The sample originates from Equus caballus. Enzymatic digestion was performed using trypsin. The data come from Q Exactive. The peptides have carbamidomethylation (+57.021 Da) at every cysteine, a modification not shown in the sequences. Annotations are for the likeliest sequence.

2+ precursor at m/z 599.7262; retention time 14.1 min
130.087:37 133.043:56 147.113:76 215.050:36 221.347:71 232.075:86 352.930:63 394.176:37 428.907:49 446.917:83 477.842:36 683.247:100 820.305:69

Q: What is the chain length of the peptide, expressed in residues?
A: A total of 9 residues.

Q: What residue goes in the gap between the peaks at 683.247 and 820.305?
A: Difference 137.058, in line with histidine (H) (residue mass 137.059).

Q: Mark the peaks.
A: [(147.113, "y(1)+ +K"), (394.176, "y(3)+ +SC"), (683.247, "y(5)+ +CE"), (820.305, "y(6)+ +H"), (232.075, "b(2)+ +AC"), (130.087, "y(1)-NH3+"), (133.043, "imm(C(cam))")]

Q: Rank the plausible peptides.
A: ACFHCESCK
Assignment confidence: 99%
Alternative assignments: none

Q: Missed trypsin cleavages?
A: Count: 0.

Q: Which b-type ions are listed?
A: b2.

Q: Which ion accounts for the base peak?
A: Assignment for m/z 683.247: y(5)+, i.e. the last 5 residues (CESCK), charge 1+.